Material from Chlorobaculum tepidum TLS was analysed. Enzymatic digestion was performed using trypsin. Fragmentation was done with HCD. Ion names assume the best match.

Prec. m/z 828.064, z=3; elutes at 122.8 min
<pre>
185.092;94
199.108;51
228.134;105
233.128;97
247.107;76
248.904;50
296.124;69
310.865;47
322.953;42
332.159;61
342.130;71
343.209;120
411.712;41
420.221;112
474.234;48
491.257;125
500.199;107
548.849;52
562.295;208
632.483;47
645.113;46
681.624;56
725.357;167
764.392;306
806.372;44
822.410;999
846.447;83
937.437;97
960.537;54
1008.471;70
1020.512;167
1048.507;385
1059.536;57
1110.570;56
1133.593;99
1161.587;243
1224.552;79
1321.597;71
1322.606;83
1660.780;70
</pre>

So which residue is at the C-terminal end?
Arginine [R].

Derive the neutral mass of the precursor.
2481.170 Da, from (m/z − 1.00728) × 3.

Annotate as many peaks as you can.
| m/z | ion |
|---|---|
| 420.22 | y4 |
| 491.26 | y5 |
| 562.30 | y6 |
| 725.36 | y7 |
| 822.41 | y8 |
| 411.71 | y8++ |
| 937.44 | y9 |
| 1008.47 | y10 |
| 1224.55 | y12 |
| 1321.60 | y13 |
| 806.37 | b7 |
| 1048.51 | b9 |
| 1161.59 | b10 |
| 1660.78 | b15 |
| 332.16 | y3-NH3 |
| 474.23 | y5-NH3 |
| 1020.51 | a9 |
| 1133.59 | a10 |
| 185.09 | internal-PS |
| 500.20 | internal-PSEAD |
| 1322.61 | y13 iso1 |

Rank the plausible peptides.
#1 SDYNAVRLELPSEADPYAAASSR (prob. 99%)

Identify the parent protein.
DUF1015 domain-containing protein (CT0137, Q8KG31), residues 43 to 65.

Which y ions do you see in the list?
y4, y5, y6, y7, y8, y9, y10, y12 and y13.